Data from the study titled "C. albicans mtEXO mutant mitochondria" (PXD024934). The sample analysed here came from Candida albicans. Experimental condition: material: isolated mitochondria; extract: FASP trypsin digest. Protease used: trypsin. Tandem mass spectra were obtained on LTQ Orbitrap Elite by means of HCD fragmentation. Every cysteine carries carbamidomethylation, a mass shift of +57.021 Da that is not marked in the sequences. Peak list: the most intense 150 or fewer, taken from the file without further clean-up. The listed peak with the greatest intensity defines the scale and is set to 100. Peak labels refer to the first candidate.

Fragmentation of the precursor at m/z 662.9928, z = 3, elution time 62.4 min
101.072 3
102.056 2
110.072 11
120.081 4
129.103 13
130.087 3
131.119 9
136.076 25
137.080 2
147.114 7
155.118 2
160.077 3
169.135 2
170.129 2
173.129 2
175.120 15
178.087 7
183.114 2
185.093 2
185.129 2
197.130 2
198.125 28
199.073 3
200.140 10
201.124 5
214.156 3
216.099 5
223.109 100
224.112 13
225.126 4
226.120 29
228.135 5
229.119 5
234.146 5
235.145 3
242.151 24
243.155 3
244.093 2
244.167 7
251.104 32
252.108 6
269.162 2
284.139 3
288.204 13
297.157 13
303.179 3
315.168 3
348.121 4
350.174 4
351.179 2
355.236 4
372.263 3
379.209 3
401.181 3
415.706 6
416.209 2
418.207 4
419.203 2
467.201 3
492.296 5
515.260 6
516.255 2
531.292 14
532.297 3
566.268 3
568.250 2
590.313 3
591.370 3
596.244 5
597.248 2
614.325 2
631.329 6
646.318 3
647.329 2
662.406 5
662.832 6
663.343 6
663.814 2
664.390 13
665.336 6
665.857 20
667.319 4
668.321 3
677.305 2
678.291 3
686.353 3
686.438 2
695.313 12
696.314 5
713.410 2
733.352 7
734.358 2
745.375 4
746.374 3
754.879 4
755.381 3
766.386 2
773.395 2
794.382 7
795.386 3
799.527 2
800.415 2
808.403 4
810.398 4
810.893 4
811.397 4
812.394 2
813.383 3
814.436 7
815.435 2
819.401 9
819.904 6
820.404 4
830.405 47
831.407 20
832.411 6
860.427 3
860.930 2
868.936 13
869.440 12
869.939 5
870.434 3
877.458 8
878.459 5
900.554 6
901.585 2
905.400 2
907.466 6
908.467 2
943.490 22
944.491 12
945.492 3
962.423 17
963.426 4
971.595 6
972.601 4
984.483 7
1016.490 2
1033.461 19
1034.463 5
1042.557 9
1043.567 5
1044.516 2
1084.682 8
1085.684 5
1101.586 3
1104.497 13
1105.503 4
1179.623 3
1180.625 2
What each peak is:
175.120,y1
418.207,y3
531.292,y4
646.318,y5
733.352,y6
830.405,y7
415.706,y7^2+
943.490,y8
1042.557,y9
1179.623,y10
590.313,y10^2+
754.879,y13^2+
819.401,y14^2+
868.936,y15^2+
251.104,b2
350.174,b3
401.181,y3-NH3
813.383,y7-NH3
810.398,y14-H2O^2+
860.427,y15-NH3^2+
223.109,a2
185.093,internal-PS
200.140,internal-LN-CO
201.124,internal-VE-CO
216.099,internal-NT
228.135,internal-LN
229.119,internal-VE
244.093,internal-EN
252.108,internal-NH
351.179,internal-NHV
467.201,internal-NTNH
102.056,Imm-E
110.072,Imm-H
136.076,Imm-Y
137.080,Imm-Y M+1
224.112,a2 M+1
416.209,y7^2+ M+1
532.297,y4 M+1
734.358,y6 M+1
755.381,y13^2+ M+1
810.893,y14-H2O^2+ M+1
811.397,y14-H2O^2+ M+2
819.904,y14^2+ M+1
820.404,y14^2+ M+2
831.407,y7 M+1
832.411,y7 M+2
860.930,y15-NH3^2+ M+1
869.440,y15^2+ M+1
869.939,y15^2+ M+2
870.434,y15^2+ M+3
944.491,y8 M+1
945.492,y8 M+2
1043.567,y9 M+1
1180.625,y10 M+1
Possible sequences:
1) SYVENTNHVLPSDLNER: 99%
Modifications: none
Elemental formula: C84H131N25O31
Monoisotopic mass: 1985.9443 Da
Precursor error: +6.2 ppm
Share of listed intensity explained: 49%
Bonds covered: 12 of 16
Taxon: Candida albicans
Residues the ladder does not order: S1-Y2, N5-N7, N15-E16
Likely interfering peptide: LQLATITNVKPK [z=2] - y1 147.114, b2 242.151, y2 244.167, b3 355.236, y3 372.263, y8 900.554, y9 971.595, y10 1084.682